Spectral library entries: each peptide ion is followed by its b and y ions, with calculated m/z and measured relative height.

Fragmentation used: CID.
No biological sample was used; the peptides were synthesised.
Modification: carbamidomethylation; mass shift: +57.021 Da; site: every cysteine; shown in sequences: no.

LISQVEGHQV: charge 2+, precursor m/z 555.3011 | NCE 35
227.175 / 250 [b2], 246.145 / 30 [y2], 314.207 / 60 [b3], 383.204 / 60 [y3], 432.732 / 40 [b8²⁺]
440.225 / 340 [y4], 442.266 / 440 [b4], 496.762 / 220 [b9²⁺], 498.759 / 50 [y9²⁺], 541.334 / 220 [b5]
569.268 / 360 [y5], 668.336 / 260 [y6], 670.377 / 180 [b6], 727.398 / 20 [b7], 796.395 / 90 [y7]
864.457 / 50 [b8], 883.427 / 999 [y8], 992.516 / 10 [b9], 996.511 / 10 [y9]

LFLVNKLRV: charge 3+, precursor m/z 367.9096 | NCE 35
261.160 / 150 [b2], 315.208 / 30 [y5²⁺], 387.271 / 10 [y3], 421.285 / 999 [y7²⁺], 494.819 / 460 [y8²⁺]

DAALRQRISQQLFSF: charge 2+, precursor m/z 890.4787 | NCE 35
527.294 / 10 [b5], 570.318 / 20 [b10²⁺], 634.347 / 20 [b11²⁺], 690.889 / 20 [b12²⁺], 761.928 / 10 [y12²⁺]
764.423 / 40 [b13²⁺], 769.388 / 10 [y6], 797.447 / 20 [y13²⁺], 807.939 / 50 [b14²⁺], 811.453 / 10 [b7]
832.965 / 999 [y14²⁺], 1253.664 / 20 [y10]

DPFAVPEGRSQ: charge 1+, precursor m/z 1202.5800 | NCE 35
447.231 / 20 [y4], 673.326 / 10 [y6], 990.500 / 50 [y9], 1056.511 / 20 [b10], 1087.553 / 999 [y10]

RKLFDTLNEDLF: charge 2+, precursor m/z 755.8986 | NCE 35
279.170 / 30 [y2], 285.203 / 10 [b2], 398.287 / 30 [b3], 437.761 / 10 [b7²⁺], 494.782 / 30 [b8²⁺]
523.240 / 10 [y4], 545.356 / 70 [b4], 559.304 / 70 [b9²⁺], 616.817 / 639 [b10²⁺], 637.283 / 30 [y5]
660.383 / 300 [b5], 673.359 / 999 [b11²⁺], 677.848 / 20 [y11²⁺], 761.430 / 20 [b6], 851.415 / 70 [y7]
874.515 / 170 [b7], 966.441 / 30 [y8], 988.557 / 90 [b8], 1113.510 / 20 [y9], 1117.600 / 60 [b9]
1226.594 / 10 [y10], 1232.627 / 110 [b10], 1345.711 / 10 [b11]

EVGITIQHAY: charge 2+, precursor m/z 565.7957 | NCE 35
182.081 / 60 [y1], 229.118 / 50 [b2], 253.118 / 20 [y2], 286.140 / 30 [b3], 390.177 / 100 [y3]
399.224 / 70 [b4], 423.229 / 10 [y7²⁺], 451.740 / 60 [y8²⁺], 475.259 / 210 [b9²⁺], 500.271 / 50 [b5]
501.274 / 50 [y9²⁺], 518.236 / 200 [y4], 613.356 / 20 [b6], 631.320 / 190 [y5], 732.367 / 999 [y6]
741.414 / 10 [b7], 845.452 / 20 [y7], 878.473 / 10 [b8], 902.473 / 190 [y8], 949.510 / 50 [b9]

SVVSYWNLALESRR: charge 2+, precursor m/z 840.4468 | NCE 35
286.176 / 150 [b3], 373.208 / 200 [b4], 418.252 / 999 [y3], 479.775 / 150 [y8²⁺], 536.271 / 100 [b5]
547.295 / 200 [y4], 572.815 / 250 [y9²⁺], 654.346 / 699 [y10²⁺], 660.379 / 250 [y5], 697.862 / 799 [y11²⁺]
722.351 / 300 [b6], 731.416 / 500 [y6], 747.397 / 899 [y12²⁺], 753.391 / 100 [b13²⁺], 796.931 / 300 [y13²⁺]
949.478 / 250 [b8], 958.543 / 300 [y8], 1020.515 / 150 [b9], 1133.599 / 200 [b10], 1144.622 / 350 [y9]
1262.642 / 150 [b11], 1307.686 / 100 [y10], 1394.718 / 150 [y11], 1493.786 / 50 [y12], 1505.775 / 999 [b13]

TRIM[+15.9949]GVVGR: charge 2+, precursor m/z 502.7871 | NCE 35
175.119 / 367 [y1], 215.642 / 245 [y4²⁺], 232.140 / 204 [y2], 244.153 / 41 [y5²⁺], 258.156 / 347 [b2]
331.209 / 347 [y3], 337.686 / 41 [b6²⁺], 371.240 / 102 [b3], 374.213 / 122 [y7²⁺], 387.221 / 20 [b7²⁺]
415.731 / 20 [b8²⁺], 430.277 / 245 [y4], 452.263 / 184 [y8²⁺], 487.299 / 693 [y5], 518.276 / 143 [b4]
575.297 / 61 [b5], 634.334 / 347 [y6], 674.365 / 652 [b6], 747.418 / 999 [y7], 773.434 / 795 [b7]
830.455 / 632 [b8]

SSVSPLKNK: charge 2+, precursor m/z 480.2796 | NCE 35
147.113 / 90 [y1], 175.071 / 100 [b2], 261.156 / 130 [y2], 274.140 / 80 [b3], 300.197 / 200 [y5²⁺]
343.713 / 220 [y6²⁺], 361.172 / 170 [b4], 389.251 / 70 [y3], 393.248 / 400 [y7²⁺], 407.227 / 80 [b8²⁺]
436.764 / 180 [y8²⁺], 458.225 / 130 [b5], 502.335 / 50 [y4], 571.309 / 70 [b6], 599.388 / 999 [y5]
686.420 / 949 [y6], 699.404 / 40 [b7], 785.488 / 220 [y7], 813.446 / 160 [b8]

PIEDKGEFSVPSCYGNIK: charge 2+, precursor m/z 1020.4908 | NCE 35
340.187 / 10 [b3], 431.261 / 10 [y4], 455.214 / 50 [b4], 583.309 / 60 [b5], 594.325 / 20 [y5]
640.330 / 20 [b6], 754.355 / 20 [y6], 769.373 / 80 [b7], 793.388 / 80 [y14²⁺], 841.387 / 30 [y7]
850.901 / 50 [y15²⁺], 890.896 / 20 [b16²⁺], 915.422 / 60 [y16²⁺], 916.441 / 130 [b8], 938.440 / 999 [y8]
947.438 / 30 [b17²⁺], 971.964 / 20 [y17²⁺], 1003.473 / 70 [b9], 1037.508 / 80 [y9], 1102.542 / 539 [b10]
1124.541 / 160 [y10], 1199.594 / 10 [b11], 1271.609 / 150 [y11], 1286.626 / 10 [b12], 1400.651 / 40 [y12]
1446.657 / 10 [b13], 1457.673 / 220 [y13], 1585.768 / 40 [y14], 1609.720 / 20 [b14], 1700.795 / 20 [y15]

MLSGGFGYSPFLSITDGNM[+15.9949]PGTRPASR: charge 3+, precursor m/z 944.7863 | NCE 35
332.164 / 10 [b3], 389.185 / 20 [b4], 446.207 / 20 [b5], 580.285 / 60 [y11²⁺], 593.275 / 60 [b6]
650.297 / 10 [b7], 688.323 / 20 [y13²⁺], 788.381 / 30 [y15²⁺], 813.360 / 70 [b8], 841.464 / 20 [y8]
844.923 / 30 [y16²⁺], 900.392 / 90 [b9], 966.983 / 290 [y18²⁺], 997.445 / 20 [b10], 1010.499 / 619 [y19²⁺]
1092.031 / 350 [y20²⁺], 1102.542 / 10 [y10], 1120.542 / 999 [y21²⁺], 1159.564 / 70 [y11], 1194.076 / 320 [y22²⁺]
1202.059 / 10 [b23²⁺], 1222.587 / 180 [y23²⁺], 1251.098 / 280 [y24²⁺], 1257.597 / 30 [b12], 1286.104 / 30 [b25²⁺]
1294.614 / 669 [y25²⁺]

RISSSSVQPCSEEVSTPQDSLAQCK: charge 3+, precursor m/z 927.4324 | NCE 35
307.143 / 40 [y2], 435.202 / 50 [y3], 506.239 / 100 [y4], 523.750 / 200 [y9²⁺], 531.289 / 30 [b5]
574.274 / 60 [y10²⁺], 617.790 / 30 [y11²⁺], 618.321 / 40 [b6], 619.323 / 40 [y5], 659.806 / 20 [b12²⁺]
667.324 / 50 [y12²⁺], 706.355 / 70 [y6], 717.389 / 160 [b7], 724.328 / 90 [b13²⁺], 731.846 / 20 [y13²⁺]
773.862 / 450 [b14²⁺], 796.367 / 10 [y14²⁺], 817.378 / 200 [b15²⁺], 821.382 / 80 [y7], 839.883 / 30 [y15²⁺]
845.448 / 749 [b8], 867.902 / 420 [b16²⁺], 916.428 / 30 [b17²⁺], 949.441 / 20 [y8], 968.425 / 759 [y17²⁺]
980.457 / 40 [b18²⁺], 1032.454 / 130 [y18²⁺], 1037.971 / 50 [b19²⁺], 1046.494 / 999 [y9], 1081.487 / 50 [b20²⁺]
1102.531 / 40 [b10], 1138.029 / 130 [b21²⁺], 1147.541 / 270 [y10], 1169.020 / 20 [y21²⁺], 1173.547 / 180 [b22²⁺]
1189.563 / 10 [b11], 1234.573 / 410 [y11], 1237.577 / 220 [b23²⁺], 1256.052 / 10 [y23²⁺], 1317.592 / 70 [b24²⁺]
1318.606 / 80 [b12], 1333.642 / 70 [y12], 1447.648 / 30 [b13], 1462.684 / 20 [y13], 1546.717 / 60 [b14]
1633.749 / 30 [b15], 1734.796 / 60 [b16]

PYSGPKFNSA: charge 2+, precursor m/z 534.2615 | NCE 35
177.087 / 30 [y2], 261.123 / 190 [b2], 348.155 / 90 [b3], 405.177 / 70 [b4], 438.198 / 30 [y4]
446.222 / 40 [b8²⁺], 485.735 / 40 [y9²⁺], 489.738 / 999 [b9²⁺], 502.230 / 60 [b5], 566.293 / 20 [y5]
630.325 / 50 [b6], 663.346 / 90 [y6], 720.367 / 100 [y7], 777.393 / 40 [b7], 807.400 / 559 [y8]
891.436 / 70 [b8], 970.463 / 50 [y9], 978.468 / 20 [b9]